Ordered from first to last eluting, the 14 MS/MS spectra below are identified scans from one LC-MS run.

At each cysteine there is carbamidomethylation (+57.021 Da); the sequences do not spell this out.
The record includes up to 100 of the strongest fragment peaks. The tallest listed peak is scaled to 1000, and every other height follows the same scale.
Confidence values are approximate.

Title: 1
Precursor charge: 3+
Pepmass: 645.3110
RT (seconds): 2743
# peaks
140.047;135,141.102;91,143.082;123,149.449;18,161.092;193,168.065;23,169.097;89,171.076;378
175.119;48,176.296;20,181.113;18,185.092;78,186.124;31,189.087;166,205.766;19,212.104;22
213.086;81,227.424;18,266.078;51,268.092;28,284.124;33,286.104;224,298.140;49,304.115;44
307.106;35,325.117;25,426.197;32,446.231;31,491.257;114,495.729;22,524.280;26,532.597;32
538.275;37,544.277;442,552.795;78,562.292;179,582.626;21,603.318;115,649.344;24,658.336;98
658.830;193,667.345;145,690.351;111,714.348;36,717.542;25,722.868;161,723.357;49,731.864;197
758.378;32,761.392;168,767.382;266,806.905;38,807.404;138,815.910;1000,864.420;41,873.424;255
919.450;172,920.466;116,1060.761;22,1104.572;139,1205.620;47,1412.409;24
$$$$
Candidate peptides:
1) STDPAEQTGKGTAQASTQR (0.99)
Ion assignments:
ion	m/z
y16++	815.910
y16+++	544.277
b2-H2O	171.076
y15++	767.382
y17++	873.424
b3-H2O	286.104
y14++	731.864
y13-NH3++	658.830
a2	161.092
y5	562.292
y9	919.450
y7	761.392
b2	189.087
y13++	667.345
y11	1104.572
y16-NH3++	807.404
y12++	603.318
y4	491.257
y6	690.351
y13-H2O++	658.336
int PA-CO	141.102
int PA	169.097
int DP	213.086
int DP-CO	185.092
y11++	552.795
int PAE	298.140
y14-NH3++	723.357
y1	175.119
y12	1205.620
b3	304.115
y17-H2O++	864.420
y16-H2O++	806.905
int DPA	284.124
y15-H2O++	758.378
int PAEQ	426.197
int GK	186.124
y10++	524.280

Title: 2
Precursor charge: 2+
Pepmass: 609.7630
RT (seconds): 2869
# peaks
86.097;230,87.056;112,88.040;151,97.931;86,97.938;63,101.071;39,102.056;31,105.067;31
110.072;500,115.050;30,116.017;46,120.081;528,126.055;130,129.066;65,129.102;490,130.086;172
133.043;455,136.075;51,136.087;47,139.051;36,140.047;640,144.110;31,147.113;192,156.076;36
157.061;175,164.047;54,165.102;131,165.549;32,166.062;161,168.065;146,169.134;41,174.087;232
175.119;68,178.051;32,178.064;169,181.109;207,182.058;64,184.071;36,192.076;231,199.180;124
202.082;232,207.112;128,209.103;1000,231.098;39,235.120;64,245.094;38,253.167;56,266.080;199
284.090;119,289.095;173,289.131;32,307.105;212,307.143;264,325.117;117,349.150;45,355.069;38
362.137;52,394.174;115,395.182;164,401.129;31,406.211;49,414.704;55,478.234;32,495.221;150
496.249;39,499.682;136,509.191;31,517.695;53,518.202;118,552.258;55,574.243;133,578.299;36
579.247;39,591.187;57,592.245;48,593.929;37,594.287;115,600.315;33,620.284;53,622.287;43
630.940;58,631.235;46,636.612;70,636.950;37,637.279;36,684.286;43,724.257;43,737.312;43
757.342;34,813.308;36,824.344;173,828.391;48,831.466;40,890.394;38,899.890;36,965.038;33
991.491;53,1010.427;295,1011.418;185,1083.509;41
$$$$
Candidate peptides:
1) AHWSDSEVCK (0.99)
Ion assignments:
ion	m/z
b2	209.103
Imm-H	110.072
y1-H2O	129.102
Imm-C(cam)	133.043
y8	1010.427
y2	307.143
a2	181.109
y1	147.113
y7	824.344
y1-NH3	130.086
b3	395.182
Imm-D	88.040
y9++	574.243
y3	406.211
y5	622.287
y6	737.312
b7	813.308
y2-H2O	289.131
Imm-E	102.056

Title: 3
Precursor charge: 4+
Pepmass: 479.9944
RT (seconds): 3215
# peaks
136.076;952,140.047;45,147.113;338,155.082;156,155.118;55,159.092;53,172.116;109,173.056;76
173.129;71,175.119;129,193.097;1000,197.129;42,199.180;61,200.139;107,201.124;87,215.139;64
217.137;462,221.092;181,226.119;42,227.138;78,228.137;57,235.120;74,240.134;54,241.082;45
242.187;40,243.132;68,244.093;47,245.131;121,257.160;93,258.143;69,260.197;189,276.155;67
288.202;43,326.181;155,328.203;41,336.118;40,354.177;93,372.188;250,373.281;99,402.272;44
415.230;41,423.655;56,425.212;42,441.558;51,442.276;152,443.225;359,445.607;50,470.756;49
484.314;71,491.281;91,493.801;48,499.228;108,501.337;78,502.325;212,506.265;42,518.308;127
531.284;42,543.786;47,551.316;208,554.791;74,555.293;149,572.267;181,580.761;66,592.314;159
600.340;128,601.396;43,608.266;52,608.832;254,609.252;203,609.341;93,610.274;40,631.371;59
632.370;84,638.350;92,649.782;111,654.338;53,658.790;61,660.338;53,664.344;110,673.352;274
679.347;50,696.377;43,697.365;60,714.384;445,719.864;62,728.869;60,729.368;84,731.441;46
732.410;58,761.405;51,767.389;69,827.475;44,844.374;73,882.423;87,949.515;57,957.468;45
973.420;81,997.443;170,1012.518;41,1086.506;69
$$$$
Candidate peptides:
1) KGADAEEDDRQTVELLK (0.99)
Ion assignments:
ion	m/z
b5	443.225
y1	147.113
y11++	673.352
y10++	608.832
b4	372.188
y4	502.325
y9++	551.316
y2	260.197
b6	572.267
b12-H2O++	649.782
y11-H2O++	664.344
y3	373.281
b3	257.160
b4-H2O	354.177
y12-H2O++ M+1	729.368
y4-H2O	484.314
b12++	658.790
y12-H2O++	728.869
b3-NH3	240.134
b11++	608.266
y8++	493.801
int GAD	244.093
y5	601.396
b5-H2O	425.212
a5	415.230
y2-H2O	242.187

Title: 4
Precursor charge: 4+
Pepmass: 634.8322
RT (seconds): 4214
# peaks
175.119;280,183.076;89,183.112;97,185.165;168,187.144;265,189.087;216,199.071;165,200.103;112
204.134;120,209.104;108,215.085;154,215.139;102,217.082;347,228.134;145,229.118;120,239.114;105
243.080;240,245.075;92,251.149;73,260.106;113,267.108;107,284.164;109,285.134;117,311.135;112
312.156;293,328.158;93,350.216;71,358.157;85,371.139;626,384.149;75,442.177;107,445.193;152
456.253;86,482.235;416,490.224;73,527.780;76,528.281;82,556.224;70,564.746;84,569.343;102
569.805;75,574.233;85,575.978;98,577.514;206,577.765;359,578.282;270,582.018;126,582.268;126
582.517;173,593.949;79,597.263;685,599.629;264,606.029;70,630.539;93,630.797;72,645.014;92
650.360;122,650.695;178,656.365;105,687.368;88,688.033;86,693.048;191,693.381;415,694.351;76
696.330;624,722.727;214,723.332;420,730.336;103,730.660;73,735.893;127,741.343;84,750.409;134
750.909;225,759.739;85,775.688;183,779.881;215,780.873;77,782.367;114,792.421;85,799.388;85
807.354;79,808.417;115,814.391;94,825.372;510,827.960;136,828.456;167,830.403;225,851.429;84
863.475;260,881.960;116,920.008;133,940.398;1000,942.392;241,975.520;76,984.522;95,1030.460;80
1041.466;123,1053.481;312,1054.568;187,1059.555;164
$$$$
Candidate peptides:
1) (pyro)-QMQAQQLAALKEHQEHLIATHK (0.99)
Ion assignments:
ion	m/z
b3	371.139
y15++	863.475
b2	243.080
y19+++	722.727
y14++ M+1	828.456
y9-NH3	1059.555
a2	215.085
y14++	827.960
y16++	920.008
y12++	735.893
b4	442.177
y17+++	656.365
y5	569.343
y15+++	575.978
y4	456.253
y13++	792.421
y17-NH3++	975.520
b18+++	694.351

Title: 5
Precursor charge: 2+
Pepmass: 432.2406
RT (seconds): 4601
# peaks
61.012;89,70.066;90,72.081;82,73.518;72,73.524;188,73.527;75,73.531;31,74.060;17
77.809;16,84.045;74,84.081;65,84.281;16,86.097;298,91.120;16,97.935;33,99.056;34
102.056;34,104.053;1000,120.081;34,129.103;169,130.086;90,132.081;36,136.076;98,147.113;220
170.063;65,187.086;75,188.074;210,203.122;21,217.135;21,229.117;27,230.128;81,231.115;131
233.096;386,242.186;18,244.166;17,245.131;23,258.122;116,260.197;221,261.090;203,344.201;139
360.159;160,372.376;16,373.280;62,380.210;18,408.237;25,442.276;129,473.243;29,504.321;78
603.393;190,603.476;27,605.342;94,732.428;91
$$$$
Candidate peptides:
1) MEVMILK (0.99)
Ion assignments:
ion	m/z
Imm-M	104.053
a2	233.096
Imm-L/I	86.097
y2	260.197
y1	147.113
b2	261.090
y5	603.393
y1-H2O	129.103
b3	360.159
int VMI	344.201
int VM	231.115
y6	732.428
y1-NH3	130.086
Imm-V	72.081
y4	504.321
Imm-E-H2O	84.045
Imm-K-NH3	84.081
y3	373.280
Imm-E	102.056
int EVMI	473.243
int EV	229.117
int MI	245.131
int VM-CO	203.122
int MI-CO	217.135
y2-H2O	242.186

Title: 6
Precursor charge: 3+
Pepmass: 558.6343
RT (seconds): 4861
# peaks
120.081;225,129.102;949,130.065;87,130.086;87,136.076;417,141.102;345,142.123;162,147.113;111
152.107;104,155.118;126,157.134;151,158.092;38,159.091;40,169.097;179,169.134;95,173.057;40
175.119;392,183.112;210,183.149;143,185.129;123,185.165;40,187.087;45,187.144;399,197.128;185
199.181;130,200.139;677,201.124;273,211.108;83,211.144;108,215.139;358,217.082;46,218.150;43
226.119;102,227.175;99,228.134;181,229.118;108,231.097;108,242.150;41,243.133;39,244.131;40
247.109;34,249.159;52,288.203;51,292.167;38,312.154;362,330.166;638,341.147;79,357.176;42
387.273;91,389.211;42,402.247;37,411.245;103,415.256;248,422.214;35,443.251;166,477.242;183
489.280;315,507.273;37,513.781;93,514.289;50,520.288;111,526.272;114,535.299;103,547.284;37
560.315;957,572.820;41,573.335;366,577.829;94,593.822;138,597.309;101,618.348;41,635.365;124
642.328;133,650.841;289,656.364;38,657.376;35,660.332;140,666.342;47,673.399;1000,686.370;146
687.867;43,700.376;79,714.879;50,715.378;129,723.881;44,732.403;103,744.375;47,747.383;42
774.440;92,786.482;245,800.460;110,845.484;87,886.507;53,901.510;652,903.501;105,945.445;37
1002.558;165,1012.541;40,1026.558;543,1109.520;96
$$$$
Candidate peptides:
1) NLEYKPENLGEVLR (0.99)
Ion assignments:
ion	m/z
a2	200.139
y9	1026.558
Imm-Y	136.076
y1	175.119
y5	573.335
y11-NH3++	650.841
b2	228.134
y7	800.460
y10++	577.829
y9++	513.781
y3	387.273
b2-NH3	211.108
int PEN	341.147
y2	288.203
y12-H2O++	714.879
y12++	723.881
b3	357.176
y1-NH3	158.092

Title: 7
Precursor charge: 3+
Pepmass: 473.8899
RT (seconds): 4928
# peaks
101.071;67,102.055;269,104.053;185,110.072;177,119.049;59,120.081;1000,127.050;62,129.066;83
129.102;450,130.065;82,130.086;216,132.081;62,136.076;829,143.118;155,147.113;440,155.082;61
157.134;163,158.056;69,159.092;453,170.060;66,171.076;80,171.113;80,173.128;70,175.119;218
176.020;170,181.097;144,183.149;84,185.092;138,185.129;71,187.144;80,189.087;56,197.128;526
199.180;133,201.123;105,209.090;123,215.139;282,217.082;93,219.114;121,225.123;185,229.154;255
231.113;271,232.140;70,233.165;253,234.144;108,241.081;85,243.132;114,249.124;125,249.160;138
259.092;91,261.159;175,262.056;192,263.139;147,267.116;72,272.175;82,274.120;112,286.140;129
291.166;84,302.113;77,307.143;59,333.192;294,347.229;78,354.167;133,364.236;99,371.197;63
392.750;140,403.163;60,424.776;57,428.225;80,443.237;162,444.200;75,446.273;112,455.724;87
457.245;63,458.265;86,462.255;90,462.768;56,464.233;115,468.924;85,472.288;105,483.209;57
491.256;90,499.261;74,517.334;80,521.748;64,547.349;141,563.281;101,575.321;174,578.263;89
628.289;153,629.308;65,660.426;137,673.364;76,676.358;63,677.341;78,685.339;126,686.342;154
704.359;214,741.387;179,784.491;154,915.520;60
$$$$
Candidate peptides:
1) EFTDWLEAHGSK (0.99)
Ion assignments:
ion	m/z
Imm-F	120.081
Imm-W	159.092
y1-H2O	129.102
y1	147.113
a1	102.055
y1-NH3	130.086
y7	741.387
Imm-H	110.072
a2	249.124
y8++	464.233
y2	234.144
y8-NH3++	455.724
y3	291.166
y4	428.225
y5	499.261
y9++	521.748
y7++	371.197
int TDW	403.163

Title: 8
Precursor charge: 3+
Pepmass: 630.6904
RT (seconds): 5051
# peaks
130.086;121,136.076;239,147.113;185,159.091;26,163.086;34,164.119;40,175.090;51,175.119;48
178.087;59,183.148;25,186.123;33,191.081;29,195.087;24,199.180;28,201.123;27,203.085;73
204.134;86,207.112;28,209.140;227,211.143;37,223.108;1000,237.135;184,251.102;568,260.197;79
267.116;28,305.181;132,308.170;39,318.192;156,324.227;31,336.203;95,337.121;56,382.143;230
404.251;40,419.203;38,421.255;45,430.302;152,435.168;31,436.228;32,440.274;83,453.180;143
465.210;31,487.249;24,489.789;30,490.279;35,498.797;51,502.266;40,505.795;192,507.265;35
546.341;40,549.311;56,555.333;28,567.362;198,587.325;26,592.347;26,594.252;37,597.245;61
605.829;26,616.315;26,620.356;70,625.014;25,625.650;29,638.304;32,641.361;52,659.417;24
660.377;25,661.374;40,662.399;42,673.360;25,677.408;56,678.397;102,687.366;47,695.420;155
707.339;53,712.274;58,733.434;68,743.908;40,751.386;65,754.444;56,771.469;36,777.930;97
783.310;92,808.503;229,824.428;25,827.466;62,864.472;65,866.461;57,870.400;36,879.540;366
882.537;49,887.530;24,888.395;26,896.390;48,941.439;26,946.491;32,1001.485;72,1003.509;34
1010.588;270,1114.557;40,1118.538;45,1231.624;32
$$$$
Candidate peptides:
1) HVVPIILDHGEYLVTGK (0.99)
Ion assignments:
ion	m/z
Imm-Y	136.076
a2	209.140
y1	147.113
b2	237.135
b3-H2O	318.192
y3	305.181
y1-NH3	130.086
y14++	777.930
b3	336.203
y2	204.134
y15++	827.466
y8	866.461
b12++	687.366
y10	1118.538
y6-H2O	662.399
b5	546.341
b13++	743.908
y4	404.251
y9++	502.266
y9	1003.509
y2-H2O	186.123
y11	1231.624
int PII	324.227
b11++	605.829
y11++	616.315
precursor-NH3+++	625.014
b6	659.417
b8	887.530
Likely co-fragmented peptide: LIREELKNLADFCDR/3 at m/z 631.33, with y1 175.119, y4 597.245, b5 641.361, y5 712.274, b6 754.444, y6 783.310, b7 882.537, y7 896.390

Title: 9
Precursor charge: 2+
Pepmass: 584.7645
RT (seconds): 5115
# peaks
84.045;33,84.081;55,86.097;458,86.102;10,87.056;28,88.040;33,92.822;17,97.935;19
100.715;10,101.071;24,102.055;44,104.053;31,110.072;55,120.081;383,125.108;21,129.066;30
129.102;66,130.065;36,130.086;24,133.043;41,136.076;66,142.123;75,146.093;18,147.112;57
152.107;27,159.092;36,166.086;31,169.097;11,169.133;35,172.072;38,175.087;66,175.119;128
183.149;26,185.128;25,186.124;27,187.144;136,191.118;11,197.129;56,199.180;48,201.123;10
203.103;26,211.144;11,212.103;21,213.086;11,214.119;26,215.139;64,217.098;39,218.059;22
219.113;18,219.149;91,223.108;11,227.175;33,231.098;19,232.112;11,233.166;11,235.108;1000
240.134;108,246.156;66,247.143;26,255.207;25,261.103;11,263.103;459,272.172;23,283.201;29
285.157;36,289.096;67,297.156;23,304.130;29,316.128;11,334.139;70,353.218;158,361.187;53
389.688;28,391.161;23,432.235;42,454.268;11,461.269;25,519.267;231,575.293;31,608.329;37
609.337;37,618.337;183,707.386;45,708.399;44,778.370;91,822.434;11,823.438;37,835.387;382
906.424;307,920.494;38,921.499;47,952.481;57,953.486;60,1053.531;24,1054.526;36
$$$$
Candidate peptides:
1) DFAGCVSWAR (0.99)
Ion assignments:
ion	m/z
a2	235.108
b2	263.103
Imm-F	120.081
y7	835.387
y8	906.424
y4	519.267
y5	618.337
y1	175.119
y6	778.370
b3	334.139
int AGC	289.096
y2	246.156
y3	432.235
Imm-C(cam)	133.043
Imm-W	159.092
a1	88.040
int AG	129.066
y6++	389.688
int AG-CO	101.071
b4	391.161
int GC	218.059
int FA	219.113
b3-H2O	316.128
int FA-CO	191.118

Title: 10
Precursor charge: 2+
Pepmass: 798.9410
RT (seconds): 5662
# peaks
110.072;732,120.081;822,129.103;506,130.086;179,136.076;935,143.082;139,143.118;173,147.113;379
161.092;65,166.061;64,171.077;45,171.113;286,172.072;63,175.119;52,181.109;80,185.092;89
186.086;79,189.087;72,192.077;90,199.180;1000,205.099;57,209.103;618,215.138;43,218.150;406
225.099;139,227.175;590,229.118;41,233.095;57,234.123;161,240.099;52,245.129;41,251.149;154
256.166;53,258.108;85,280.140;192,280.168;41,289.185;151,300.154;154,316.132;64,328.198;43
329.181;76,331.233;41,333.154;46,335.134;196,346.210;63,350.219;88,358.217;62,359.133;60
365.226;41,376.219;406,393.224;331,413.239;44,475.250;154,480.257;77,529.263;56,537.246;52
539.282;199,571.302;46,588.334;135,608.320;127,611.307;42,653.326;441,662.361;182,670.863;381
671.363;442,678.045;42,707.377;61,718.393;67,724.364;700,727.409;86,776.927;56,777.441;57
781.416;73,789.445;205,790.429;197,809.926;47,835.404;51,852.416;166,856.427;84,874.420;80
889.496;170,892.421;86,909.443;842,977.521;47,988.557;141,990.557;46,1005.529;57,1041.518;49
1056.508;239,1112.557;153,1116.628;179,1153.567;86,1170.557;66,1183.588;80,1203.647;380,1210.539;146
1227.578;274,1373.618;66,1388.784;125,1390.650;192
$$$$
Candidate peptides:
1) AHAQEFLLQIDLAK (0.90)
Ion assignments:
ion	m/z
Imm-F	120.081
Imm-H	110.072
b2	209.103
y1-H2O	129.103
y2	218.150
y1	147.113
precursor-NH3++	790.429
b3	280.140
y1-NH3	130.086
int DLA	300.154
y12	1388.784
a2	181.109
b5	537.246
int IDLA	413.239
y3	331.233
Likely co-fragmented peptide: IIMTTSTSGIYGNFGQANYSAAK/3 at m/z 799.06, with b2 227.175, y3 289.185, b3 358.217, y4 376.219, y5 539.282, y6 653.326, y7 724.364, y8 852.416, y9 909.443, b10 1005.529, y10 1056.508, y11 1170.557, y12 1227.578

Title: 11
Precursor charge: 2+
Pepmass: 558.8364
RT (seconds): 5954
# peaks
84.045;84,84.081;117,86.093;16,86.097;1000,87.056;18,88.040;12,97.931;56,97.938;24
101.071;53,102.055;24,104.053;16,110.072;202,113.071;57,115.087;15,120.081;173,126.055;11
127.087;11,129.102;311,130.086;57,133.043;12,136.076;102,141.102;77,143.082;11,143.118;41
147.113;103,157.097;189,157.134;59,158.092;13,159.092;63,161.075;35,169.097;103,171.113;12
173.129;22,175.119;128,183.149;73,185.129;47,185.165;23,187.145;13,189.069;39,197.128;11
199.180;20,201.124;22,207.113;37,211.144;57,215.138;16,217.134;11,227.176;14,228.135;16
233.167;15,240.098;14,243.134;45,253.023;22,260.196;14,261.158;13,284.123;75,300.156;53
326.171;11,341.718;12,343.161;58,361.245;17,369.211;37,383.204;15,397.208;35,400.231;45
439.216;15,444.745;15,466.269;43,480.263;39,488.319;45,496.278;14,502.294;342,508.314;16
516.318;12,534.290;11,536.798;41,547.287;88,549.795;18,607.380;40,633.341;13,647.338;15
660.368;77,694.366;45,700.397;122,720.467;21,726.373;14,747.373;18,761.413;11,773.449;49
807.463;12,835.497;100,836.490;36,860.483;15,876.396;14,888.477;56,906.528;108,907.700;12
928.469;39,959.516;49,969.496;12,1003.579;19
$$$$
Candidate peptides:
1) IPADIVFTIK (0.99)
Ion assignments:
ion	m/z
Imm-L/I	86.097
y9++	502.294
y1-H2O	129.102
Imm-F	120.081
Imm-K-NH3	84.081
y8	906.528
y1	147.113
y7	835.497
int PAD	284.123
a2	183.149
b2	211.144
y1-NH3	130.086
int ADI	300.156
y5	607.380
a4	369.211
b4	397.208
y6	720.467
y9	1003.579
y3	361.245
y4	508.314
y2	260.196
int PADIV	496.278
Imm-D	88.040

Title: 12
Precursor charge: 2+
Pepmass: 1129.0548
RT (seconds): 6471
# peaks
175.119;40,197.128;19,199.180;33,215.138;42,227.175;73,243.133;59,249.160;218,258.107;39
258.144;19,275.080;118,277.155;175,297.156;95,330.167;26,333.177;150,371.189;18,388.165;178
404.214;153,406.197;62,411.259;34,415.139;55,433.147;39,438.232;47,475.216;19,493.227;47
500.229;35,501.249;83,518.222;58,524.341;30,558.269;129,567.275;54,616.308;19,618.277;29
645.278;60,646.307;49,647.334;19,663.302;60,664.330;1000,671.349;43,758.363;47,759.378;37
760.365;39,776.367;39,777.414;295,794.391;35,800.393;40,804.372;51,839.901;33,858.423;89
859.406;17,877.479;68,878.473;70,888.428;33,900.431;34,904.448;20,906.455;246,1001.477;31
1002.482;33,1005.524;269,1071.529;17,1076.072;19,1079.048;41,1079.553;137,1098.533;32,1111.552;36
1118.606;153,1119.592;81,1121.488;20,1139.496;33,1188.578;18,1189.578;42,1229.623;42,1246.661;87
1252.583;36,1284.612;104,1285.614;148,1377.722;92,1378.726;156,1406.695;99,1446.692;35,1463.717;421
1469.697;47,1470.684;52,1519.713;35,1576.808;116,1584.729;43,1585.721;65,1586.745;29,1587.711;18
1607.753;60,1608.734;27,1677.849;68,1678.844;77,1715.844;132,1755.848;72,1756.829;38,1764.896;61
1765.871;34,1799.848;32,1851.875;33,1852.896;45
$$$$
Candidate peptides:
1) YLESSTLGCQIVELPYAGEK (0.99)
Ion assignments:
ion	m/z
y6	664.330
y13	1463.717
y7	777.414
y9	1005.524
y8	906.455
a2	249.160
b2	277.155
y10	1118.606
y4	404.214
y3	333.177
y14	1576.808
y12	1406.695
y11	1246.661
int CQIV	501.249
y15 M+1	1678.844
y15	1677.849
b3	406.197
y16	1764.896
b6-H2O	663.302
int LE	243.133
int PYAGE	518.222
y5	567.275
b4	493.227
int TL	215.138
int AGE	258.107
b11	1252.583
y13-NH3	1446.692
b7	794.391
b10	1139.496
int LES	330.167
b10-H2O	1121.488
y2-H2O	258.144
int TL-H2O	197.128
b4-H2O	475.216

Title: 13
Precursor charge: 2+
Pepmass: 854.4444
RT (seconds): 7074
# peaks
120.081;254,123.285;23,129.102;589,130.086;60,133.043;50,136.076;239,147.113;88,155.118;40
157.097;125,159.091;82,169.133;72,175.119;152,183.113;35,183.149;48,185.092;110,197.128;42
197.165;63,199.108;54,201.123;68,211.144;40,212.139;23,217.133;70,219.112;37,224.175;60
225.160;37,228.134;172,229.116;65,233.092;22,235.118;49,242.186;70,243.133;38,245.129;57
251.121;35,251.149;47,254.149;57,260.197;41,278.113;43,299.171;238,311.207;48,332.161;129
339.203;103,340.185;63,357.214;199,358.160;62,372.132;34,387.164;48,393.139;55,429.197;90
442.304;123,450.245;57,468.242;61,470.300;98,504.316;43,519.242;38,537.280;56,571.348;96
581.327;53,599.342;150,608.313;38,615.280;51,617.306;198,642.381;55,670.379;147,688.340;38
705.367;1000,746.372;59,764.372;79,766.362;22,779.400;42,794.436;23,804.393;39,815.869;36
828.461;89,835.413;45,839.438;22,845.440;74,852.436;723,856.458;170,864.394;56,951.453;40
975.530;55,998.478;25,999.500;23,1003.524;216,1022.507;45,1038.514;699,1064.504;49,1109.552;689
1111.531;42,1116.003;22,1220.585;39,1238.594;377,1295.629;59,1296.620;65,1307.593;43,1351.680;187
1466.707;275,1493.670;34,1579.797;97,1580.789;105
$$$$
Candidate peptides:
1) KLDLEAWFPASGAFR (0.99)
Ion assignments:
ion	m/z
y7	705.367
y8	852.436
y9	1038.514
y10	1109.552
y11	1238.594
y13	1466.707
Imm-F	120.081
b8	1003.524
b3	357.214
y12	1351.680
b7	856.458
y1	175.119
b5	599.342
b6	670.379
a4	442.304
y14 M+1	1580.789
b3-H2O	339.203
b4	470.300
y14	1579.797
a5	571.348
int DLEA	429.197
a7	828.461
Imm-W	159.091
precursor-H2O++	845.440
b2	242.186
int FP-CO	217.133
b3-NH3	340.185
int DLE	358.160
b2-H2O	224.175
y4	450.245
int FP	245.129
y5	537.280
a6	642.381
a8	975.530
b5-H2O	581.327
int EAW	387.164
y8-NH3	835.413
y11-H2O	1220.585
y7-NH3	688.340
y6	608.313
int LE	243.133
b2-NH3	225.160
int AF	219.112
b7-NH3	839.438

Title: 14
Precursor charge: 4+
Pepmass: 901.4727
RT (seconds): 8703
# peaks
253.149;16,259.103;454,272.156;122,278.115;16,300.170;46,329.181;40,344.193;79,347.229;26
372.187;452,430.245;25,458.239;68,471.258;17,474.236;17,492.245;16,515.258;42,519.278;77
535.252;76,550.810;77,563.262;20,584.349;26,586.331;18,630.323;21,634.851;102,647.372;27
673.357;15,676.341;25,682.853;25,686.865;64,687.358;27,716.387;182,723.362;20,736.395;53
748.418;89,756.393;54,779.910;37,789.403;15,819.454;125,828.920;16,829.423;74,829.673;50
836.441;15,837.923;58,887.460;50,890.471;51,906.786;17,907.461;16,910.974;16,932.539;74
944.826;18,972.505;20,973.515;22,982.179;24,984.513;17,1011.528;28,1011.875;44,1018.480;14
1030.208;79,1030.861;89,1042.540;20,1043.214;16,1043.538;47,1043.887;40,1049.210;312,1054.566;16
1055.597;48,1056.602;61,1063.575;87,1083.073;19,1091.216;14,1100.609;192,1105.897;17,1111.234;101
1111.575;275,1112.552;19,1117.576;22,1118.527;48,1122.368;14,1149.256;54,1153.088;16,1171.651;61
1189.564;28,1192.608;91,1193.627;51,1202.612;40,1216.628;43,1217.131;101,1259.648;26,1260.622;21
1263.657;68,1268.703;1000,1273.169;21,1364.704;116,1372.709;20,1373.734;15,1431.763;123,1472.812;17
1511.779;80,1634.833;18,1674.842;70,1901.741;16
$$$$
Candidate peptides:
1) SALWGGSLLRPEATGYGLVYFTAEMLATKGDSLK (0.99)
Ion assignments:
ion	m/z
y30+++	1049.210
b21-NH3++	1111.575
y8	819.454
b3	272.156
y13	1364.704
y31+++	1111.234
y11	1192.608
y7	748.418
y10	1063.575
y14	1511.779
y29+++	1030.208
y5	519.278
y9	932.539
y15-NH3++	829.423
y15	1674.842
b4	458.239
y12	1263.657
y15++	837.923
y14++	756.393
y16++	887.460
b5	515.258
y6	647.372
y3	347.229
a4	430.245
y13++	682.853
y27+++	982.179
y18++	972.505
y25+++	906.786
y15-H2O++	828.920
int GYG	278.115

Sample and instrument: Taxon: Nematostella vectensis. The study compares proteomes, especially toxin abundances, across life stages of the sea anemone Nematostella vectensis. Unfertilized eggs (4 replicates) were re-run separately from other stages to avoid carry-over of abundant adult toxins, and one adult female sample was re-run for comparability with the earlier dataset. Proteolysis was carried out with trypsin. Spectra were recorded on Q Exactive using HCD fragmentation.